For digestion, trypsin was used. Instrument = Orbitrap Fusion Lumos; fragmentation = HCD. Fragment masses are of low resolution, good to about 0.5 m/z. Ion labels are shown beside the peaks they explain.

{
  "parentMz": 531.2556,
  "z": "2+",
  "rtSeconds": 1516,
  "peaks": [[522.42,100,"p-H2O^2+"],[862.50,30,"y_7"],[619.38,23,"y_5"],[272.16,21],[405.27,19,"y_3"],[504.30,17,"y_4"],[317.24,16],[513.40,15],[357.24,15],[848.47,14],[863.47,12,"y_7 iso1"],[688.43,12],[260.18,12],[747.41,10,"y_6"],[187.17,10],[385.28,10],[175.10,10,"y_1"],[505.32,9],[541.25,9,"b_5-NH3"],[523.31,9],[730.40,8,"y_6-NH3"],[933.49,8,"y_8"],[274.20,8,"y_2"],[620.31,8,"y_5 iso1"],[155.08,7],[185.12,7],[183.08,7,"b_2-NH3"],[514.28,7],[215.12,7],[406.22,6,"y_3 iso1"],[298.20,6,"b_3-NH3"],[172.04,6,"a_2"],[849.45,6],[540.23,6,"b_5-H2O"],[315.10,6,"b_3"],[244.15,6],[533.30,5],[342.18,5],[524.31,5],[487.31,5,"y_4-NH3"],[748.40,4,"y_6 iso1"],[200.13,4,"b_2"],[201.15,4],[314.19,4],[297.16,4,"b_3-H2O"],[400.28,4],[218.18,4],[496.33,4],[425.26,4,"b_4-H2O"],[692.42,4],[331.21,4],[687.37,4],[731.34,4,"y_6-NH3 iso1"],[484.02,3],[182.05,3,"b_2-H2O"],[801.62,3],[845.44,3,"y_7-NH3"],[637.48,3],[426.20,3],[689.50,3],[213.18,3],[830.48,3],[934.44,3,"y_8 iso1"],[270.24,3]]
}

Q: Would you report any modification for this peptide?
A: No, none.

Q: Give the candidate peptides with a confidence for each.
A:
* QADQDVMVR (very strong)

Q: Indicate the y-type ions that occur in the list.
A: y1, y2, y3, y4, y5, y6, y7 and y8.

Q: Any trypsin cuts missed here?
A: The peptide contains none.

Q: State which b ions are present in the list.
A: b2 and b3.

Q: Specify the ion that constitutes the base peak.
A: Peak at m/z 522.42, assigned p-H2O^2+: the whole peptide after loss of water.